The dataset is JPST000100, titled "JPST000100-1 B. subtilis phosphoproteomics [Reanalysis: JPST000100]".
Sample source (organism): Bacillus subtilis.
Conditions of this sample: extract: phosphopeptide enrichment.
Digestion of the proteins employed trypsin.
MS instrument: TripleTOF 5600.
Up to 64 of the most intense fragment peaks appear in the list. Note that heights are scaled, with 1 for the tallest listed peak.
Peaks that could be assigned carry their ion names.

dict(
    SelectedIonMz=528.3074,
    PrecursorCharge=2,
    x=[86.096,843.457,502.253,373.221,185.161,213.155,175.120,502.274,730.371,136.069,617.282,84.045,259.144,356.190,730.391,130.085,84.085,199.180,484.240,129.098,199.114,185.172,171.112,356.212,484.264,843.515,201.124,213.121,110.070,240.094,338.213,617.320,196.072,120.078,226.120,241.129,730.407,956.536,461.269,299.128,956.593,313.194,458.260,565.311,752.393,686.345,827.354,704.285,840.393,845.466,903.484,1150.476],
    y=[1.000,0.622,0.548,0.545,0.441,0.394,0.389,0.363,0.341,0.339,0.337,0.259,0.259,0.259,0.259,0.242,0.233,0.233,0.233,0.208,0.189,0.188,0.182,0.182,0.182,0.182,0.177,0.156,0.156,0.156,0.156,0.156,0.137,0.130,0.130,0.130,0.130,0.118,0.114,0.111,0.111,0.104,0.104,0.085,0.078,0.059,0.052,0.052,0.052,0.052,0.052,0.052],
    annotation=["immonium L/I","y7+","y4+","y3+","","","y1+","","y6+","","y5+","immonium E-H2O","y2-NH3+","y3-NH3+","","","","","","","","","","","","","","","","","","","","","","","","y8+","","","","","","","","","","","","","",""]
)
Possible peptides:
  VLILDEPTR	99%
PTMs: none; Theoretical neutral mass: 1054.6023 Da; Error: -1.9 ppm; Intensity explained: 41%; Cleavages seen: 7 of 8; Protein match: Ribose import ATP-binding protein RbsA (rbsA, P36947); Protein's organism: Bacillus subtilis; Measured neutral mass: 1054.600 Da